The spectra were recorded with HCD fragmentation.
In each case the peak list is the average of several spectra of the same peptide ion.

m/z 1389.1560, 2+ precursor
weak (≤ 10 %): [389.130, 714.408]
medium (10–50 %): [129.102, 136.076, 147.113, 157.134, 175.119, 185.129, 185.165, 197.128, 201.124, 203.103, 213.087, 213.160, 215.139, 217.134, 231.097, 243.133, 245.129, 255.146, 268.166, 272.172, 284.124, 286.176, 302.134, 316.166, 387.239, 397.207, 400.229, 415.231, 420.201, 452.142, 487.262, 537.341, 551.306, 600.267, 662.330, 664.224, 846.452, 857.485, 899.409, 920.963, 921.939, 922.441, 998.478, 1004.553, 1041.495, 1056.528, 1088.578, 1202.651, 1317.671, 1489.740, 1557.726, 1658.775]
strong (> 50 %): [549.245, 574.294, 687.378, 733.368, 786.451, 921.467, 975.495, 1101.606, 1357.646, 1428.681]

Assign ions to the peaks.
175.12 y1 | 185.17 a2 | 213.16 b2 | 255.15 y2-NH3 | 272.17 y2 | 316.17 internal PFA | 389.13 internal GDDT | 400.23 y3 | 415.23 internal PFAV | 487.26 y4 | 574.29 y5 | 687.38 y6 | 786.45 y7 | 857.49 y8 | 1004.55 y9 | 1101.61 y10 | 1202.65 y11 | 1317.67 y12 | 1489.74 y14

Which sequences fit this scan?
VLGENGQEAVGSM[+15.9949]GDDTPFAVLSSQPR
Conf.: 0.99

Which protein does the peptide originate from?
Glutamate synthase [NADPH] large chain (gltB, P09831), residues 474 to 500.

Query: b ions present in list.
b2.

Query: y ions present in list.
y1, y2, y3, y4, y5, y6, y7, y8, y9, y10, y11, y12 and y14.